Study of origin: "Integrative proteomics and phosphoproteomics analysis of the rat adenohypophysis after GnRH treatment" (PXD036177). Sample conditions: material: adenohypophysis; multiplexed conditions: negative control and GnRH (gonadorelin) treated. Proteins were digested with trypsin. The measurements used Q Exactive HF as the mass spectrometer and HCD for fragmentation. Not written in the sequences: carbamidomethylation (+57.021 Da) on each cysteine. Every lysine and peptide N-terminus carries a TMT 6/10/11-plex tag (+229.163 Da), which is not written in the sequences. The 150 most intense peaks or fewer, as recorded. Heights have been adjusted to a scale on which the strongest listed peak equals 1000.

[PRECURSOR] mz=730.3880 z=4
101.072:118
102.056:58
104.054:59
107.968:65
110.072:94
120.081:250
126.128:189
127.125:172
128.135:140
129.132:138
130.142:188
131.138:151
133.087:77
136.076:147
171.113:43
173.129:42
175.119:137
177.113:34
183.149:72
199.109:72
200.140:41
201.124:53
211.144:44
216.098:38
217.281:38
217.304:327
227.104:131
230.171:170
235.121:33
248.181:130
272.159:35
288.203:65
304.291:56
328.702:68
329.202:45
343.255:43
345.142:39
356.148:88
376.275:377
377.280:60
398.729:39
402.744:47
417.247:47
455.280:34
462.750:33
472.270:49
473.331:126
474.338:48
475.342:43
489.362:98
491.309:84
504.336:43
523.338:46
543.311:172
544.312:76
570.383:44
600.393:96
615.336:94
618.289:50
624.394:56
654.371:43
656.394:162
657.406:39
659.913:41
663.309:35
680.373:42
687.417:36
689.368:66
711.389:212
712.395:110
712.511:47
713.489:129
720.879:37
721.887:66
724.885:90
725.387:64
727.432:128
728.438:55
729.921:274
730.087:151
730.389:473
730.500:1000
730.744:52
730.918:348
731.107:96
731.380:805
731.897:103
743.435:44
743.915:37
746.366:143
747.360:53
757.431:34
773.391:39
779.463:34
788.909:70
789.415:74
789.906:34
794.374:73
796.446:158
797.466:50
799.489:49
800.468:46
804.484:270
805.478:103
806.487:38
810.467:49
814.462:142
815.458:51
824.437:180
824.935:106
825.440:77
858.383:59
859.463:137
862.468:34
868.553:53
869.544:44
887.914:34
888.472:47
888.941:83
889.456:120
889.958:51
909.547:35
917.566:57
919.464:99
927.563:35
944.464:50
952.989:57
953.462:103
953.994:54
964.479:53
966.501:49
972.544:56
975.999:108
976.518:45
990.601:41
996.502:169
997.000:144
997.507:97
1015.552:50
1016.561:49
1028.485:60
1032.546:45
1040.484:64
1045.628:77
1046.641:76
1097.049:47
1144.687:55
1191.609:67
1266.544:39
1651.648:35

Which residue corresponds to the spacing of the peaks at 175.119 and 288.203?
The gap amounts to 113.084; the matching residue is leucine or isoleucine (L/I) at residue mass 113.084.

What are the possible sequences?
NQALASLSQEAQALKDEMDELR (confidence 99%)

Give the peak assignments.
- y1 +R, 175.119
- y2 +L, 288.203
- y3 +E, 417.247
- y5 +MD, 663.309
- y9++, 689.368
- y10++ +A, 724.885
- y11++ +Q, 788.909
- y12++ +A, 824.437
- y14++ +QE, 952.989
- y15++ +S, 996.502
- b2 +NQ, 472.270
- b3 +A, 543.311
- b4 +L, 656.394
- b5 +A, 727.432
- b6 +S, 814.462
- y14-NH3++, 944.464
- b6-H2O, 796.446
- b7-H2O, 909.547
- prec++++, 730.389
- internal-LAS, 272.159
- internal-SQE, 345.142
- imm(Q), 101.072
- imm(E), 102.056
- imm(M), 104.054
- tag ion, 230.171
- reporter ion, 126.128
- reporter ion, 127.125
- reporter ion, 128.135
- reporter ion, 129.132
- reporter ion, 130.142
- reporter ion, 131.138
- b3 isotope, 544.312
- y10++ isotope, 725.387
- b5 isotope, 728.438
- y11++ isotope, 789.415
- b6 isotope, 815.458
- y12++ isotope, 824.935
- y12++ 2nd isotope, 825.440
- y15++ isotope, 997.000
- y15++ 2nd isotope, 997.507

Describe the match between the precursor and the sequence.
By calculation the m/z is 730.3878, which means an error of +0.3 ppm.